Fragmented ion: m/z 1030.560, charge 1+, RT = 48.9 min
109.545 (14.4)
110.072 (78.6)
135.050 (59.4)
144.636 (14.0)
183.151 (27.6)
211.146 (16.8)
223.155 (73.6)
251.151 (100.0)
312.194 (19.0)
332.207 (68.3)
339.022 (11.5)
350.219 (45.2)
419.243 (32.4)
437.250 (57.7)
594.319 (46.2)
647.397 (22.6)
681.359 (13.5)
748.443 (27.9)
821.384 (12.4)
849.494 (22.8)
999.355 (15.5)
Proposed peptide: HLVSPLTTY
Probability: 99%
Mods: none
Chemical formula: C48H75N11O14
Monoisotopic mass: 1029.5495 Da
Explained intensity: 75%
Protein: Lipid scramblase CLPTM1L (CLPTM1L, Q96KA5)
Stretches of unproven order: H1-L2, P5-L6
Labelled peaks: 251.151 -> b2, 110.072 -> H immonium, 223.155 -> a2, 437.250 -> b4, 594.319 -> y5, 350.219 -> b3, 419.243 -> b4-H2O, 748.443 -> b7, 183.151 -> int PL-CO, 849.494 -> b8, 647.397 -> b6, 312.194 -> int PLT, 211.146 -> int PL, 681.359 -> y6

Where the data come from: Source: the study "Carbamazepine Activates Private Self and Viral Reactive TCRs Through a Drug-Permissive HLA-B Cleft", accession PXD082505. The sample was taken from Homo sapiens. The peptides under study were measured in the absence of a protease digestion step. The peptide ions were fragmented by HCD; the mass spectrometer was Orbitrap Fusion.